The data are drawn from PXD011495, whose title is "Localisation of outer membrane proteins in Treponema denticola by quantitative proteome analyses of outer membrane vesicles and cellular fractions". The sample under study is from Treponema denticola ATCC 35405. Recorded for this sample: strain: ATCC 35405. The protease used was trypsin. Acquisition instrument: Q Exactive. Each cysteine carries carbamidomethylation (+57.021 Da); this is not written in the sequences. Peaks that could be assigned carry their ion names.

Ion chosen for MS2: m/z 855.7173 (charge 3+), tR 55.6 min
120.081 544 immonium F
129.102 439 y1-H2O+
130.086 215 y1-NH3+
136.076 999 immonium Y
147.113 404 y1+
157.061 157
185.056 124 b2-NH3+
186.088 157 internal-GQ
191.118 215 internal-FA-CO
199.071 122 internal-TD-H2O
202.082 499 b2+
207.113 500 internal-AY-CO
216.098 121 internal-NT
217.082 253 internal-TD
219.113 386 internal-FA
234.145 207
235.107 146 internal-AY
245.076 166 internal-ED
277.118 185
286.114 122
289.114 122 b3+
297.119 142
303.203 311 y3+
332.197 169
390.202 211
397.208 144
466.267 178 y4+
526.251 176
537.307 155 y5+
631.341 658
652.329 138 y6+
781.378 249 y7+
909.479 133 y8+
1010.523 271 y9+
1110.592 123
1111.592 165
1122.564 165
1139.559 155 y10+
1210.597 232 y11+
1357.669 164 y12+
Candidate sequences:
#1 SNSGQQENTDFFAETKEDAYGVK (0.99)
Molecular formula: C109H161N29O43
Calculated mass: 2564.1303 Da
Precursor mass error: -0.1 ppm
Matched intensity: 74%
Cleavages seen: 13 of 22